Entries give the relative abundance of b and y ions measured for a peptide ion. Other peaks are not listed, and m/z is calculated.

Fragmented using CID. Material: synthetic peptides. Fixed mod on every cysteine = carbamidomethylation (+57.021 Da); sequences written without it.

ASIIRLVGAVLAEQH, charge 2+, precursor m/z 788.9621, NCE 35
[
(272.160,1) [b(3)]
(284.135,6) [y(2)]
(377.253,1) [b(7)++]
(384.206,1) [y(7)++]
(385.245,1) [b(4)]
(405.763,1) [b(8)++]
(412.717,2) [y(8)++]
(413.178,10) [y(3)]
(441.282,2) [b(9)++]
(462.251,1) [y(9)++]
(484.215,27) [y(4)]
(490.816,5) [b(10)++]
(541.346,14) [b(5)]
(547.358,4) [b(11)++]
(582.877,4) [b(12)++]
(597.299,42) [y(5)]
(647.398,4) [b(13)++]
(653.385,5) [y(12)++]
(654.430,9) [b(6)]
(696.367,21) [y(6)]
(709.928,3) [y(13)++]
(711.427,2) [b(14)++]
(753.444,49) [y(14)++]
(753.498,49) [b(7)]
(767.405,13) [y(7)]
(810.520,15) [b(8)]
(824.426,31) [y(8)]
(881.557,37) [b(9)]
(923.495,7) [y(9)]
(980.625,81) [b(10)]
(1036.579,7) [y(10)]
(1093.709,63) [b(11)]
(1164.746,53) [b(12)]
(1192.680,3) [y(11)]
(1293.789,75) [b(13)]
(1305.764,1) [y(12)]
(1418.848,1) [y(13)]
(1421.848,100) [b(14)]
]

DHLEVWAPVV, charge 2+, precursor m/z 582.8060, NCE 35
[
(297.648,1) [b(5)++]
(366.177,1) [b(3)]
(385.245,1) [y(4)]
(390.687,1) [b(6)++]
(495.220,6) [b(4)]
(571.324,1) [y(5)]
(594.288,16) [b(5)]
(670.392,4) [y(6)]
(780.367,52) [b(6)]
(799.435,1) [y(7)]
(851.405,100) [b(7)]
(912.519,1) [y(8)]
(948.457,4) [b(8)]
(1047.526,19) [b(9)]
(1049.578,1) [y(9)]
]

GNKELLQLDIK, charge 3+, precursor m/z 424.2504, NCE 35
[
(147.113,3) [y(1)]
(172.072,5) [b(2)]
(188.116,1) [y(3)++]
(215.108,1) [b(4)++]
(244.658,5) [y(4)++]
(260.197,38) [y(2)]
(271.650,5) [b(5)++]
(300.167,15) [b(3)]
(308.687,27) [y(5)++]
(328.192,50) [b(6)++]
(365.229,22) [y(6)++]
(375.224,23) [y(3)]
(392.222,37) [b(7)++]
(429.209,2) [b(4)]
(448.764,6) [b(8)++]
(486.292,3) [y(8)++]
(488.308,77) [y(4)]
(506.277,45) [b(9)++]
(542.293,27) [b(5)]
(550.340,27) [y(9)++]
(562.819,5) [b(10)++]
(607.361,3) [y(10)++]
(616.366,100) [y(5)]
(655.377,20) [b(6)]
(729.451,4) [y(6)]
(783.436,5) [b(7)]
(842.535,1) [y(7)]
(896.520,1) [b(8)]
(971.577,1) [y(8)]
(1011.547,1) [b(9)]
]

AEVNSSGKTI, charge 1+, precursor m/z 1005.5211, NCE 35
[
(300.155,2) [b(3)]
(361.245,3) [y(3)]
(414.198,7) [b(4)]
(418.266,11) [y(4)]
(501.230,5) [b(5)]
(505.298,12) [y(5)]
(588.262,9) [b(6)]
(592.330,18) [y(6)]
(645.284,8) [b(7)]
(706.373,17) [y(7)]
(773.379,33) [b(8)]
(805.441,50) [y(8)]
(874.427,100) [b(9)]
(934.484,6) [y(9)]
]

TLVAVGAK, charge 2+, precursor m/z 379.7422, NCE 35
[
(147.113,1) [y(1)]
(215.139,42) [b(2)]
(218.150,1) [y(2)]
(223.142,1) [y(5)++]
(272.676,1) [y(6)++]
(275.171,2) [y(3)]
(314.207,8) [b(3)]
(329.218,1) [y(7)++]
(374.240,2) [y(4)]
(385.245,1) [b(4)]
(445.277,15) [y(5)]
(484.313,1) [b(5)]
(541.334,1) [b(6)]
(544.345,100) [y(6)]
(612.372,1) [b(7)]
(657.429,1) [y(7)]
]

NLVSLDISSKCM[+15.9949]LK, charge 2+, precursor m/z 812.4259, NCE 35
[
(228.134,1) [b(2)]
(260.197,3) [y(2)]
(327.203,33) [b(3)]
(407.232,6) [y(3)]
(414.235,9) [b(4)]
(435.215,2) [y(7)++]
(491.757,5) [y(8)++]
(527.319,4) [b(5)]
(529.298,5) [b(10)++]
(549.270,16) [y(9)++]
(567.263,42) [y(4)]
(605.812,12) [y(10)++]
(609.313,3) [b(11)++]
(642.346,29) [b(6)]
(649.328,55) [y(11)++]
(682.831,2) [b(12)++]
(695.358,16) [y(5)]
(698.862,95) [y(12)++]
(739.373,5) [b(13)++]
(755.404,26) [y(13)++]
(755.430,26) [b(7)]
(782.390,52) [y(6)]
(842.462,14) [b(8)]
(869.422,86) [y(7)]
(929.494,7) [b(9)]
(982.506,76) [y(8)]
(1057.589,17) [b(10)]
(1097.533,72) [y(9)]
(1210.617,24) [y(10)]
(1217.620,8) [b(11)]
(1297.649,100) [y(11)]
(1364.655,8) [b(12)]
(1396.717,18) [y(12)]
(1477.739,13) [b(13)]
]

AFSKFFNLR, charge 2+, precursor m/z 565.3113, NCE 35
[
(175.119,2) [y(1)]
(219.113,6) [b(2)]
(288.203,3) [y(2)]
(306.145,4) [b(3)]
(348.695,1) [y(5)++]
(402.246,7) [y(3)]
(412.742,10) [y(6)++]
(434.240,4) [b(4)]
(456.259,57) [y(7)++]
(478.255,1) [b(8)++]
(529.793,15) [y(8)++]
(549.314,39) [y(4)]
(581.308,9) [b(5)]
(696.383,100) [y(5)]
(728.377,2) [b(6)]
(824.478,12) [y(6)]
(842.420,2) [b(7)]
(911.510,27) [y(7)]
(955.504,3) [b(8)]
(1058.578,1) [y(8)]
]

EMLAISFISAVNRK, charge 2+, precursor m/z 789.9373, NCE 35
[
(261.090,5) [b(2)]
(303.214,1) [y(2)]
(374.174,8) [b(3)]
(394.243,1) [y(7)++]
(417.257,8) [y(3)]
(445.212,14) [b(4)]
(467.777,1) [y(8)++]
(511.293,4) [y(9)++]
(516.325,9) [y(4)]
(558.296,6) [b(5)]
(567.835,7) [y(10)++]
(587.362,15) [y(5)]
(603.354,19) [y(11)++]
(645.328,4) [b(6)]
(659.896,35) [y(12)++]
(674.394,46) [y(6)]
(716.884,2) [b(13)++]
(725.416,14) [y(13)++]
(792.396,2) [b(7)]
(905.480,4) [b(8)]
(934.547,29) [y(8)]
(992.512,2) [b(9)]
(1021.579,100) [y(9)]
(1063.549,1) [b(10)]
(1134.663,29) [y(10)]
(1162.618,1) [b(11)]
(1205.700,15) [y(11)]
(1276.661,1) [b(12)]
(1318.784,3) [y(12)]
(1432.762,3) [b(13)]
(1449.825,1) [y(13)]
]

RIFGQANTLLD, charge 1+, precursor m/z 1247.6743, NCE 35
[
(417.261,1) [b(3)]
(474.282,2) [b(4)]
(575.304,1) [y(5)]
(602.341,5) [b(5)]
(646.341,1) [y(6)]
(673.378,6) [b(6)]
(787.421,8) [b(7)]
(831.421,1) [y(8)]
(888.469,6) [b(8)]
(978.489,1) [y(9)]
(1001.553,20) [b(9)]
(1091.573,1) [y(10)]
(1114.637,100) [b(10)]
]